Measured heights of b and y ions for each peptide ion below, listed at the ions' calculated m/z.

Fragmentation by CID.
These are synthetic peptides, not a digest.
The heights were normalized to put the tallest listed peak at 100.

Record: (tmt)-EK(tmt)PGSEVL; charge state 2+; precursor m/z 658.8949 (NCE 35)
359.213 12 b1
435.776 3 b4++
479.792 9 y7++
543.813 100 b6++
593.348 55 b7++
601.319 9 y6
716.471 12 b2
957.577 3 b5
958.577 5 y7
1086.620 2 b6

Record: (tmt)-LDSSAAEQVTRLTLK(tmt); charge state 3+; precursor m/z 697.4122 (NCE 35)
343.254 9 b1
352.249 1 y4++
376.276 24 y1
430.300 1 y5++
458.281 42 b2
480.824 1 y6++
489.360 15 y2
530.358 6 y7++
545.313 6 b3
590.407 20 y3
594.387 83 y8++
632.345 6 b4
658.909 6 y9++
703.492 24 y4
729.946 3 y11++
750.915 1 b12++
773.462 7 y12++
774.419 15 b6
801.438 5 b13++
816.978 100 y13++
857.980 14 b14++
859.593 1 y5
874.491 40 y14++
903.462 31 b7
960.640 1 y6
1031.521 8 b8
1130.589 3 b9
1231.637 1 b10

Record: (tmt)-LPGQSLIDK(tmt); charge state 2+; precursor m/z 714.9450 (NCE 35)
343.254 44 b1
359.239 1 y4++
376.276 47 y1
466.784 1 y6++
491.303 15 y2
497.328 1 b3
543.821 17 y8++
604.387 12 y3
625.387 5 b4
717.471 1 y4
804.503 9 y5
825.503 5 b6
932.561 2 y6
938.587 6 b7
989.583 3 y7
1053.614 35 b8
1086.636 100 y8

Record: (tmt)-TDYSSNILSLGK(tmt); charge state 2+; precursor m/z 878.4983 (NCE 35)
331.218 11 b1
376.276 18 y1
433.297 58 y2
446.245 100 b2
546.381 34 y3
609.308 26 b3
633.413 81 y4
696.340 22 b4
746.497 78 y5
783.372 14 b5
859.581 22 y6
897.415 60 b6
973.624 20 y7
1010.499 68 b7
1060.656 28 y8
1123.583 61 b8
1147.688 38 y9
1210.615 27 b9
1310.752 83 y10
1323.699 13 b10
1380.721 13 b11
1425.779 19 y11

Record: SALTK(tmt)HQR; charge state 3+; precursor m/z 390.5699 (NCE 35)
159.076 12 b2
175.119 36 y1
220.622 6 y3++
272.160 7 b3
303.178 11 y2
365.737 7 b5++
373.208 12 b4
399.251 23 y4++
434.266 12 b6++
440.236 37 y3
449.775 89 y5++
498.295 59 b7++
506.317 100 y6++
541.835 8 y7++
730.466 2 b5

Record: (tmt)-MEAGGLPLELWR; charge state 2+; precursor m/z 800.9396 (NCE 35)
361.198 30 y2
474.282 42 y3
490.253 60 b2
561.290 26 b3
603.325 8 y4
618.312 15 b4
620.838 1 y11++
675.333 62 b5
716.409 3 y5
788.417 100 b6
813.462 58 y6
885.470 5 b7
926.546 11 y7
983.567 21 y8
998.554 17 b8
1040.589 66 y9
1111.626 88 y10
1127.597 58 b9
1240.681 84 b10
1426.760 14 b11

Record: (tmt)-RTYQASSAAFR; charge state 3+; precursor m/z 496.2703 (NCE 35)
175.119 24 y1
193.639 4 b1++
244.163 6 b2++
276.150 1 y5++
319.666 2 y6++
322.187 7 y2
325.695 9 b3++
355.185 1 y7++
386.271 4 b1
389.724 27 b4++
393.224 25 y3
419.214 2 y8++
425.243 14 b5++
464.262 75 y4
468.759 16 b6++
487.319 25 b2
500.746 1 y9++
512.275 28 b7++
547.793 79 b8++
551.294 40 y5
583.312 100 b9++
638.326 41 y6
650.382 11 b3
656.846 61 b10++
709.363 28 y7
778.441 3 b4
837.421 4 y8
849.478 2 b5
936.510 1 b6
1000.485 6 y9
1094.579 2 b8
1101.532 2 y10
1165.616 5 b9

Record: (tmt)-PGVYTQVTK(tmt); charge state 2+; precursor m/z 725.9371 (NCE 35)
352.729 1 y4++
376.276 45 y1
384.244 33 b2
477.323 55 y2
483.313 68 b3
484.784 11 y6++
562.829 2 y8++
576.392 36 y3
646.376 59 b4
704.450 61 y4
747.424 19 b5
805.498 56 y5
875.482 39 b6
968.561 100 y6
974.551 35 b7
1067.630 10 y7
1075.599 30 b8
1124.651 13 y8

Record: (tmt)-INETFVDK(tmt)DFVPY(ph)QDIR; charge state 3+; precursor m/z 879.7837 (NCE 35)
288.203 27 y2
343.254 15 b1
457.297 4 b2
531.289 3 y4
559.258 1 y8++
586.340 9 b3
616.771 2 y9++
687.387 3 b4
703.408 8 b8++
760.922 87 b9++
774.318 2 y5
795.400 48 y10++
834.456 56 b5
852.913 50 y11++
871.371 53 y6
883.990 20 b11++
902.448 4 y12++
932.516 3 b12++
933.524 10 b6
970.439 9 y7
1026.506 8 y14++
1048.551 39 b7
1054.031 4 b13++
1091.027 2 y15++
1117.508 23 y8
1118.061 18 b14++
1148.048 13 y16++
1175.574 100 b15++
1232.116 9 b16++
1232.535 9 y9
1520.836 3 b9
1589.793 1 y10
1766.973 9 b11

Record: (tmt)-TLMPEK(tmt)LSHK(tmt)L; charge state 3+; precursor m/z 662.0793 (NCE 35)
313.713 5 y3++
331.218 15 b1
357.229 2 y4++
413.771 1 y5++
444.302 29 b2
489.360 54 y2
575.342 48 b3
579.852 33 b6++
592.400 63 y6++
626.419 29 y3
636.393 35 b7++
656.921 2 y7++
672.395 3 b4
679.910 19 b8++
705.448 100 y8++
713.451 24 y4
748.439 19 b9++
770.968 28 y9++
801.438 22 b5
826.535 15 y5
827.510 44 y10++
927.068 1 b10++
1158.696 1 b6
1183.793 2 y6
1271.780 2 b7
1409.888 3 y8

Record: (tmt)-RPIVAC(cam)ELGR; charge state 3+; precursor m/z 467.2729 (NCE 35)
175.119 22 y1
193.639 4 b1++
232.140 10 y2
242.166 2 b2++
298.708 6 b3++
317.652 8 y5++
345.224 65 y3
348.242 10 b4++
353.171 8 y6++
383.760 18 b5++
386.271 12 b1
402.705 6 y7++
459.247 14 y8++
474.267 18 y4
483.324 4 b2
507.774 6 y9++
528.297 100 b7++
584.839 49 b8++
596.408 2 b3
613.350 73 b9++
634.298 35 y5
695.477 2 b4
705.335 43 y6
766.514 4 b5
804.403 12 y7
1014.540 4 y9
1055.587 2 b7